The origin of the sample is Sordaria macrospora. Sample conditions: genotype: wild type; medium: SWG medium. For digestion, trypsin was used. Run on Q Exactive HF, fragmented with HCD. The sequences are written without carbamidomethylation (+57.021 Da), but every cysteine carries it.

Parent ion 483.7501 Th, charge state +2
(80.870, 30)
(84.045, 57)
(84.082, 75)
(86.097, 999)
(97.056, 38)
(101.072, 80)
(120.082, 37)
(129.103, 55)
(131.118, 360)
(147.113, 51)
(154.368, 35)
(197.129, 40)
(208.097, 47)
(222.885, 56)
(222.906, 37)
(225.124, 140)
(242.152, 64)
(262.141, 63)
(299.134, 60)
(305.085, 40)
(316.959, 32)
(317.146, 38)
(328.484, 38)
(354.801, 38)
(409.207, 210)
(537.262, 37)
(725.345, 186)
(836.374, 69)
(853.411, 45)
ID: LQSTQFDK
Confidence: secure
Other possibilities: none
Modifications: none; Formula: C42H67N11O15; Monoisotopic mass: 965.4818 Da; Error: +4.0 ppm; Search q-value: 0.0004; Source protein: Translationally-controlled tumor protein homolog (SMACR_08885, A0A8S9A393); Position in protein: 74-81; Order not shown by the fragments: S3-T4
Matched peaks:
  147.11 y1
  262.14 y2
  409.21 y3
  537.26 y4
  725.35 y6
  853.41 y7
  242.15 b2
  129.10 y1-H2O
  836.37 y7-NH3
  225.12 b2-NH3
  299.13 int QST-H2O
  317.15 int QST
  84.05 imm Q-NH3
  84.08 imm K-NH3
  86.10 imm L/I
  101.07 imm Q
  120.08 imm F